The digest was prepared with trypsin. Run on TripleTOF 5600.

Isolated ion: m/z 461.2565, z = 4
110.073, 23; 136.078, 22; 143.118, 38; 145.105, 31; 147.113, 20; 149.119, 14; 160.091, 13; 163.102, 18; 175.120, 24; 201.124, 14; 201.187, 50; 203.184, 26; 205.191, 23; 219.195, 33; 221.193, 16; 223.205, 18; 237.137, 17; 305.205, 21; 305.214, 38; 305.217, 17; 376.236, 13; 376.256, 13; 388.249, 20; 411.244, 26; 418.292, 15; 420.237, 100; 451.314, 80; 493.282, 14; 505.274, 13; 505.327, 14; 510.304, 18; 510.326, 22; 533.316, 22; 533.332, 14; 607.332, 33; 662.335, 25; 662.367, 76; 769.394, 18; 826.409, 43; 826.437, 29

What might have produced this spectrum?
(itraq8)-DLELAAVGGSDVHVR (prob. 0.90)

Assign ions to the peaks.
420.237: b1
662.367: b3
826.409: y8
305.214: tag ion
607.332: y5-H2O
411.244: y3
175.120: y1
110.073: Imm-H
533.316: b2
769.394: y7
510.304: y4
493.282: y4-NH3
505.327: a2

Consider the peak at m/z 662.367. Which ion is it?
At m/z 662.367: b3, corresponding to the first 3 residues (DLE), charge 1+.